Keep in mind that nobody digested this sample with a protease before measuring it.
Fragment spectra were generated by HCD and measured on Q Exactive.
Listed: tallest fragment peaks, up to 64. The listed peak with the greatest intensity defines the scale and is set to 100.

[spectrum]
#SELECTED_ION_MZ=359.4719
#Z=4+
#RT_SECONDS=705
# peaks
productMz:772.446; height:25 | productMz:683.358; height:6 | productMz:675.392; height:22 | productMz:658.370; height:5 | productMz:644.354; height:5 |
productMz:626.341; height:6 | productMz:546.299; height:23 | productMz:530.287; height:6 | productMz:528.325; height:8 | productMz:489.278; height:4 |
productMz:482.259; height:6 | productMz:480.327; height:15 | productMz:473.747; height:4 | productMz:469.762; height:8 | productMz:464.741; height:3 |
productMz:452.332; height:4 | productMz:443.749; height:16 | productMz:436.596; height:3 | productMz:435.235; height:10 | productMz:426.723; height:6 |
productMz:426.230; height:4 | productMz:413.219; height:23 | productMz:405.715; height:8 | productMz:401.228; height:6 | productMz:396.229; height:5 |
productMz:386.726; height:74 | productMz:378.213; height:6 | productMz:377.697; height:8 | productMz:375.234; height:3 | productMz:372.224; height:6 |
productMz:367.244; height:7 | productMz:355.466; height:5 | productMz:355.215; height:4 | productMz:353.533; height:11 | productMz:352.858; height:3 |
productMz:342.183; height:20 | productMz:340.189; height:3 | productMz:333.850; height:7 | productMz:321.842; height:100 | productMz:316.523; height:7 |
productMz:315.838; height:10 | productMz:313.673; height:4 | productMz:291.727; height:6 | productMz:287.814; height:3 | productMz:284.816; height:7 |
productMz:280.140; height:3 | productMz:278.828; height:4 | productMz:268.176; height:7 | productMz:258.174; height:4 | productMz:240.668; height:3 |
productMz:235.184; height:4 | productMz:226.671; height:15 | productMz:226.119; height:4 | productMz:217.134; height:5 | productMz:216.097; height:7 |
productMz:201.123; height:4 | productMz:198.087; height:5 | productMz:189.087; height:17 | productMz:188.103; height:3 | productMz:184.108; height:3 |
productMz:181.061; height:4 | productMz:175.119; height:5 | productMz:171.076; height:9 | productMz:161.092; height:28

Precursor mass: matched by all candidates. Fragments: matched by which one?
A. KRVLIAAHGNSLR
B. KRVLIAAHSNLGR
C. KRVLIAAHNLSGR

A. b and y ions that find a matching peak: 9 for A, 7 for B and 7 for C.

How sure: 99%
Peak identities: y1 (175.119) | y3 (375.234) | y4 (489.278) | y5 (546.299) | y6 (683.358) | y6^2 (342.183) | y7^2 (377.697) | y8^2 (413.219) | y9^2 (469.762) | b2-NH3 (268.176) | b3-NH3 (367.244) | b4-NH3 (480.327) | b4-NH3^2 (240.668) | prec-NH3^4 (355.215) | AAH internal (280.140) | prec-NH3^4 M+1 (355.466)
Further peaks fit a co-eluting peptide: STNPFRPQK, 3+, precursor 358.86. Ions: b2 (189.087) | y3 (372.224) | y4 (528.325) | y5 (675.392) | y6 (772.446)